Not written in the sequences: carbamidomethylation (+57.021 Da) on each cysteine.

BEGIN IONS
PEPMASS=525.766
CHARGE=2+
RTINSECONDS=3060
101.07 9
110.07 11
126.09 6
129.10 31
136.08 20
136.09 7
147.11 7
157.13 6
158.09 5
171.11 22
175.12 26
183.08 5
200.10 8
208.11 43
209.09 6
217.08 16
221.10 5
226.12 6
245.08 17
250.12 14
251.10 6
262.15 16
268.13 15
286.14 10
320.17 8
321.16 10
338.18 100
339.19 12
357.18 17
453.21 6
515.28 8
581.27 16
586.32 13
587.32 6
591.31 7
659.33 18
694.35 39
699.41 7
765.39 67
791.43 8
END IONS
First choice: [+42.0106]-DKALQDYR
ID confidence: probable, 90%
Could also be: none close
Modifications: acetylation on the N-terminus | Bonds covered: 6 of 7 | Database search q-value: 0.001 | Protein match: 26S proteasome regulatory subunit 10B (PSMC6, P62333) | Precursor neutral mass: 1049.517 Da | Order not shown by the fragments: D1-K2
Interpreted peaks: 101.07 (immonium Q), 136.08 (immonium Y), 158.09 (y1-NH3), 175.12 (y1), 268.13 (b2-H2O), 286.14 (b2), 320.17 (y2-H2O), 321.16 (y2-NH3), 338.18 (y2), 357.18 (b3), 453.21 (y3), 581.27 (y4), 694.35 (y5), 765.39 (y6)

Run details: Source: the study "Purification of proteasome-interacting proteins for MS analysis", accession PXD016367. Sample species: Homo sapiens. Recorded for this sample: strain: HCT116; material: cells; genotype: PSMD6-EGFP-3xFLAG knock-in (homozygous); treatment: formaldehyde cross-linking 0.2%; extract: anti-FLAG pull-down, FLAG peptide elution. The peptides result from digestion with trypsin. Peptides were fragmented with HCD and the spectra were recorded on Q Exactive.